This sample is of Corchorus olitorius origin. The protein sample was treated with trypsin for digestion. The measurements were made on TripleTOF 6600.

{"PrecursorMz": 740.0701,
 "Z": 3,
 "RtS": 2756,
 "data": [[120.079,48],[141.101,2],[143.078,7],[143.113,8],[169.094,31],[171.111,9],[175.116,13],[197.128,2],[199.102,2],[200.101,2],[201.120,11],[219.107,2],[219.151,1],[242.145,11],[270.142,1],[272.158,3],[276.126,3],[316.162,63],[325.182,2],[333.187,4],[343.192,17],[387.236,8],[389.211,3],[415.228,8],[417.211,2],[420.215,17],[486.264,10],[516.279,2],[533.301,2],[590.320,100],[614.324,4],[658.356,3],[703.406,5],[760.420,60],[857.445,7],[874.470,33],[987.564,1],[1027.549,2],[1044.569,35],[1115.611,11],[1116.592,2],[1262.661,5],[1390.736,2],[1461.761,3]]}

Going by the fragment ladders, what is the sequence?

A precursor at m/z 740.0701 with charge 3+ means a neutral mass of 2217.188 Da.

y ladder, read from the C-terminal end, beginning with water plus a proton (19.018):
y1 175.116: +156.098 = R
y3 333.187: +158.071 = possibly A + S, or G + T
y4 420.215: +87.028 = S
y5 533.301: +113.086 = L/I
y6 590.320: +57.019 = G
y7 703.406: +113.086 = L/I
y8 760.420: +57.014 = G
y9 874.470: +114.050 = N
y10 987.564: +113.094 = L/I
y11 1044.569: +57.005 = G
y12 1115.611: +71.042 = A
y13 1262.661: +147.050 = F
y14 1390.736: +128.075 = Q
y15 1461.761: +71.025 = A
The gap from the last y ion to the whole peptide (MH+) is 756.43, which corresponds to a gap, not read here

b ions, from the N-terminus, starting at a proton (1.007):
b2 143.078: +142.071 = tentatively A + A
b3 242.145: +99.067 = V
b4 343.192: +101.047 = T
b(n) 658.356: +315.164 = a gap, not read here

From b 658.356, y 1461.761 and the neutral mass: 99.09 = V

From these steps alone: {142.071}VT{315.164}VAQFAGLNGLGLS{158.071}R. I and L are not distinguished.

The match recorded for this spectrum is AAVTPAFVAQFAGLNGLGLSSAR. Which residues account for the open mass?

142.071 Da is AA, whose residues add up to 142.074.
315.164 Da is PAF, whose residues add up to 315.158.
158.071 Da is SA, whose residues add up to 158.069.
The peptide's calculated mass is 2217.191 Da.

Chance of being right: 0.99
Assignments: 120.079 -> immonium F; 141.101 -> int. PA-28; 143.078 -> b2; 143.113 -> int. AV-28; 169.094 -> int. PA; 171.111 -> int. AV; 175.116 -> y1; 199.102 -> int. TP; 200.101 -> int. AQ; 201.120 -> int. VT; 219.107 -> int. AF; 242.145 -> b3; 270.142 -> int. TPA; 272.158 -> int. AVT; 316.162 -> y3-17; 325.182 -> b4-18; 333.187 -> y3; 343.192 -> b4; 389.211 -> int. AFVA; 415.228 -> int. PAFV; 417.211 -> int. TPAF; 420.215 -> y4; 486.264 -> int. PAFVA; 516.279 -> y5-17; 533.301 -> y5; 590.320 -> y6; 614.324 -> int. PAFVAQ; 658.356 -> b7; 703.406 -> y7; 760.420 -> y8; 857.445 -> y9-17; 874.470 -> y9; 987.564 -> y10; 1027.549 -> y11-17; 1044.569 -> y11; 1115.611 -> y12; 1262.661 -> y13; 1390.736 -> y14; 1461.761 -> y15